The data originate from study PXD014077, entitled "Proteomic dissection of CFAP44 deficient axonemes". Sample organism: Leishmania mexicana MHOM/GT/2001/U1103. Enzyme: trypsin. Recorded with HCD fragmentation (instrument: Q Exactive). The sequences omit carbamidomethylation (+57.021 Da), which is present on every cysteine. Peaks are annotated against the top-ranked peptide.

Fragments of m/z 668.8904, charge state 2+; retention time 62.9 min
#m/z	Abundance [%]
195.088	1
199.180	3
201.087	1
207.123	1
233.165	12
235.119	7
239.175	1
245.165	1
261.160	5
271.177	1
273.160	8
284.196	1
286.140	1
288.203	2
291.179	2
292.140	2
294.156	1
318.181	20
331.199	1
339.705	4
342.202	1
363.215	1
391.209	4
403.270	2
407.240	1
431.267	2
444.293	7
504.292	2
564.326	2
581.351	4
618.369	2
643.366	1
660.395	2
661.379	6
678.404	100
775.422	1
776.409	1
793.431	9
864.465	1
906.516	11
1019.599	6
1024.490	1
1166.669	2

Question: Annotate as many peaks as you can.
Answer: 288.203 [y2 +LR]; 444.293 [y4 +GV]; 581.351 [y5 +H]; 678.404 [y6 +P]; 339.705 [y6++]; 793.431 [y7 +D]; 906.516 [y8 +I]; 1019.599 [y9 +I]; 1166.669 [y10 +F]; 318.181 [b3 +GLF]; 431.267 [b4 +I]; 271.177 [y2-NH3]; 564.326 [y5-NH3]; 661.379 [y6-NH3]; 775.422 [y7-H2O]; 776.409 [y7-NH3]; 403.270 [a4]; 195.088 [int(HG)]; 207.123 [int(PH-CO)]; 233.165 [int(LF-CO)]; 235.119 [int(PH)]; 261.160 [int(LF)]; 292.140 [int(PHG)]; 294.156 [int(HGV)]; 342.202 [int(IID)]; 391.209 [int(PHGV)]; 407.240 [int(HGVL)]; 504.292 [int(PHGVL)]

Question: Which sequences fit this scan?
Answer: GLFIIDPHGVLR (confidence 99%)

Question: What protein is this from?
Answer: thioredoxin-dependent peroxiredoxin (LMXM_15_1040, E9AQA3), residues 129 to 140; the same sequence is also encoded elsewhere (other genes: 1).

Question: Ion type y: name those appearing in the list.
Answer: y2, y4, y5, y6, y7, y8, y9 and y10.

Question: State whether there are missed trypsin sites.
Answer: The peptide contains none.

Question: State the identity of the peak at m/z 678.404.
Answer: Peak m/z 678.404 -> y6: the last 6 residues (PHGVLR), charge 1+.